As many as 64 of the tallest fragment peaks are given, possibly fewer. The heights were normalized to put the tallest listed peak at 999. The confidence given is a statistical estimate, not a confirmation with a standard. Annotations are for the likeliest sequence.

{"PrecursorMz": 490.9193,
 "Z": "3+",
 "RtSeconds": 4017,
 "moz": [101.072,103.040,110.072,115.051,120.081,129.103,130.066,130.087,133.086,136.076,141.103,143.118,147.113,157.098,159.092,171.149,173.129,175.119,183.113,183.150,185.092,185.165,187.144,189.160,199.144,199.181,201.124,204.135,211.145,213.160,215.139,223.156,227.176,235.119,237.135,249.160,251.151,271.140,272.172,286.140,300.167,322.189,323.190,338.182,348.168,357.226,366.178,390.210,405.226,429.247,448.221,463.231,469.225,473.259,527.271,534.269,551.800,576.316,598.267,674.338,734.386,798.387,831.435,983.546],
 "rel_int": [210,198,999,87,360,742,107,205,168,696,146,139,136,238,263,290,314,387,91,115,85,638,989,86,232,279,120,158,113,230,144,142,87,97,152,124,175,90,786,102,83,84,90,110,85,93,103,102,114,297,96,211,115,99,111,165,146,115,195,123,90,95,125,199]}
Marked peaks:
  272.172 a2
  136.076 Y immonium
  175.119 y1
  120.081 F immonium
  463.231 b3
  598.267 y4
  534.269 y4-CH4SO
  831.435 y7-CH4SO
  576.316 b4
  469.225 y3
  405.226 y3-CH4SO
  235.119 y3^2+
  448.221 y7^2+
  798.387 y6
  734.386 y6-CH4SO
  322.189 y2
  300.167 b2
Ranking: {"GK(+114.04)YLPSLEM(+15.99)FR": "99%"}
Error: +1.6 ppm
Matched intensity: 28%
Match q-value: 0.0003
Protein match: Zinc finger and SCAN domain-containing protein 21 (ZSCAN21, Q9Y5A6)
Protein's organism: Homo sapiens
Neutral mass: 1469.736 Da

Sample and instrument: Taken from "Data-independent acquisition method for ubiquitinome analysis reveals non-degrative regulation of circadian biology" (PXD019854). Organism(s): Homo sapiens. Sample conditions: strain: U2OS; material: cells; treatment: MG132 (proteasome inhibitor); dose: 10 µM; time: 4 h; medium: DMEM with 10% fetal bovine serum; extract: diGly (K-ε-GG) antibody enrichment; fraction: pool P2. Proteolysis: trypsin. Mass spectrometer Q Exactive, fragmentation HCD.